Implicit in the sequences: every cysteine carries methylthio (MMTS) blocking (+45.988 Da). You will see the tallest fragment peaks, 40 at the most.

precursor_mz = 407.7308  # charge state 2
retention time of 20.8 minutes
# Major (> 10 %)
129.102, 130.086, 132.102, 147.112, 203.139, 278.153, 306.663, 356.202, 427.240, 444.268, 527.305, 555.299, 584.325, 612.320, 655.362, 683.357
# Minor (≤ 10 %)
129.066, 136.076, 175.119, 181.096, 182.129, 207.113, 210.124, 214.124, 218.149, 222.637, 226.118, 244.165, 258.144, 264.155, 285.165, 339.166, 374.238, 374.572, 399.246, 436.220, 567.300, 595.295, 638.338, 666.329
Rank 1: RQAAQGAL (99%)
Elemental formula: C33H59N13O11; Monoisotopic mass: 813.4457 Da; Precursor mass error: +1.7 ppm; Explained intensity: 72%; Backbone bonds with an ion: 6 of 7; Taxon: Marchantia polymorpha; Neutral mass: 813.447 Da; Termini: one end was not made by the enzyme
Peak assignments: 612.320 = b6+; 132.102 = y1+; 655.362 = a7+; 683.357 = b7+; 427.240 = b4+; 584.325 = a6+; 306.663 = b6++; 555.299 = b5+; 278.153 = b5++; 527.305 = a5+; 203.139 = y2+; 356.202 = b3+; 129.066 = int GA; 214.124 = b4++; 595.295 = b6-NH3+; 666.329 = b7-NH3+; 399.246 = a4+; 285.165 = b2+

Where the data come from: Sample species: Marchantia polymorpha. The digest was prepared with trypsin. Spectra were acquired by HCD fragmentation; the instrument was Orbitrap Exploris 480.